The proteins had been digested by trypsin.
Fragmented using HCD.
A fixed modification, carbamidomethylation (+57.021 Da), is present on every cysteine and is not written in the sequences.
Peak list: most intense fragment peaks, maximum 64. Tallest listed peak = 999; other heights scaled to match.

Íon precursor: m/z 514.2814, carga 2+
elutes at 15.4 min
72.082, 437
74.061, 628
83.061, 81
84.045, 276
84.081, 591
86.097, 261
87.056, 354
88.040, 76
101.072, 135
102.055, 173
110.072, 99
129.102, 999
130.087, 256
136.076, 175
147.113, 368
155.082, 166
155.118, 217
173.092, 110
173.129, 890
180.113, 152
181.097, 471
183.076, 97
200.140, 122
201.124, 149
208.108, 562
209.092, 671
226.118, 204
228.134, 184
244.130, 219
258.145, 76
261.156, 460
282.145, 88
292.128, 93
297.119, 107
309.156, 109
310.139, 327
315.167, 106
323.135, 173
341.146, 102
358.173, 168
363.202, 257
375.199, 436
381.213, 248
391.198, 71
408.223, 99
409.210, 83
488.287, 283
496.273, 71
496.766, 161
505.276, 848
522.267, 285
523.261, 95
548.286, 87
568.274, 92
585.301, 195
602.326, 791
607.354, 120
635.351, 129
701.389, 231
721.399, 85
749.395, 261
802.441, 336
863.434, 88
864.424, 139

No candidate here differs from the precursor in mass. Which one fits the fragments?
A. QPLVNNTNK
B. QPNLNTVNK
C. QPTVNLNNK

QPTVNLNNK, candidate C. Number of matched b and y ions: 4 for A, 4 for B and 8 for C.

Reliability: secure, 99%
Matched peaks:
72.082 Imm-V
74.061 Imm-T
84.045 Imm-Q-17
84.081 Imm-K-17
86.097 Imm-L/I
87.056 Imm-N
101.072 a1
129.102 y1-18
130.087 y1-17
147.113 y1
173.129 internal TV-28
200.140 internal NL-28
201.124 internal TV
208.108 b2-18
209.092 b2-17
226.118 b2
228.134 internal NL
244.130 y2-17
261.156 y2
309.156 b3-18
310.139 b3-17
315.167 internal TVN
358.173 y3-17
375.199 y3
408.223 b4-18
409.210 b4-17
488.287 y4
505.276 precursor-18^2
522.267 b5-18
585.301 y5-17
602.326 y5
635.351 b6-18
701.389 y6
749.395 b7-18
802.441 y7
863.434 b8-18
864.424 b8-17